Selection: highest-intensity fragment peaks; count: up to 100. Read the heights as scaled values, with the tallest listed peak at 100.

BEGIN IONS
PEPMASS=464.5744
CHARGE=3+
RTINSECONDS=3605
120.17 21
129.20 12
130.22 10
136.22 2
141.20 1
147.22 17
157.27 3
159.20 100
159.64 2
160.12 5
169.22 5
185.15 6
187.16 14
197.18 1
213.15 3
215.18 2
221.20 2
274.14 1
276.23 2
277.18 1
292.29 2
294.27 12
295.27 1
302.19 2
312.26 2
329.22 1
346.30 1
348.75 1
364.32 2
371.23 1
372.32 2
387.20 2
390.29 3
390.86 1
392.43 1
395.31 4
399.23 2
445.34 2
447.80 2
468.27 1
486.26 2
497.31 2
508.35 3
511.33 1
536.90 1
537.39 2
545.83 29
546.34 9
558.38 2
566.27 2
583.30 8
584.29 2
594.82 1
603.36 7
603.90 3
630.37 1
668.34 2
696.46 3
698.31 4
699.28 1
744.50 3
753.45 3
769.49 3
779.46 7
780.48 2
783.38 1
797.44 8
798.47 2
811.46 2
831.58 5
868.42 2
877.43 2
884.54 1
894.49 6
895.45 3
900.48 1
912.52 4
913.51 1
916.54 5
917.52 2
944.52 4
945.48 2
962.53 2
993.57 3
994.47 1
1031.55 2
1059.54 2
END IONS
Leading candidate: SVDPVDRDITFK
Posterior probability: 0.99
Modifications: none
Molecular formula: C61H98N16O21
Error: -5.6 ppm
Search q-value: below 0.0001
Source protein: Acetyl-CoA carboxylase (AB1Y20_014521, A0AB34IBJ9)
Residues: 1789-1800
Species: Prymnesium parvum
Order not shown by the fragments: S1-V2
Annotation: {"imm. F": 120.17, "y1-H2O+": 129.20, "y1+": 147.22, "a2+": 159.20, "b2-H2O+": 169.22, "b2+": 187.16, "y2+": 294.27, "b3+": 302.19, "y6++": 390.29, "y3+": 395.31, "y8++": 497.31, "y4+": 508.35, "y9++": 545.83, "y10++": 603.36, "b7+": 769.49, "y6+": 779.46, "y6+ iso1": 780.48, "y7+": 894.49, "y7+ iso1": 895.45, "y8+": 993.57, "y8+ iso1": 994.47}

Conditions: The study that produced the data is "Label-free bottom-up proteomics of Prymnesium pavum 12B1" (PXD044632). The sample analysed here came from Prymnesium parvum. Digested with trypsin. Mass spectrometer: Orbitrap Fusion. Fragmentation method: HCD. The fragment scans are low resolution (about ±0.5 m/z).